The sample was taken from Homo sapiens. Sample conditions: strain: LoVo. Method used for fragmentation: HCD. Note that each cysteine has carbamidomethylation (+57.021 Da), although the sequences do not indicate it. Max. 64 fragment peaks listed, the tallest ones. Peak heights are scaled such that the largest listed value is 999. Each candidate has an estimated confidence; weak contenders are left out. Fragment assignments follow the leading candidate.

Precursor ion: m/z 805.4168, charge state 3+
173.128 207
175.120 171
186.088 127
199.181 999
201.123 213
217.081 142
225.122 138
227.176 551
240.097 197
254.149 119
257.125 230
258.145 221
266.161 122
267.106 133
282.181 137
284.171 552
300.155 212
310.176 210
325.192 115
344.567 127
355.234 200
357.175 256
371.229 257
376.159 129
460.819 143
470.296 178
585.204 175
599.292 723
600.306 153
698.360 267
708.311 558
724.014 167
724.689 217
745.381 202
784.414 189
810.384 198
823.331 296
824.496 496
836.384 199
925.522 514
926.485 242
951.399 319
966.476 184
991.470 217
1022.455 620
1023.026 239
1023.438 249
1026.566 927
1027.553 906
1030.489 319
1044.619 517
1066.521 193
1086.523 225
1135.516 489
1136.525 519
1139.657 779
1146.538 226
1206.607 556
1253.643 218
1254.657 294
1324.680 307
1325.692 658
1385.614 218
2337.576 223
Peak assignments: a2 199.18 | b2 227.18 | y2-H2O 266.16 | y2 284.17 | y4^2+ 300.16 | b3 355.23 | y4 599.29 | y5 698.36 | b7-H2O 810.38 | y16^2+ 966.48 | b8 991.47 | y17^2+ 1030.49 | y10 1253.64 | y10 13C 1254.66 | y11 1324.68
Top hit: LLQQTDEYVANLTNLVWEHK
P(correct): 90%
Molecular formula: C109H168N28O34 | Error: +0.3 ppm | Share of listed intensity explained: 27% | Bond coverage: 9 of 19 | Protein's organism: Homo sapiens | Precursor neutral mass: 2413.229 Da | Order taken from the database: T5-Y8, N11-L15, W17-E18, H19-K20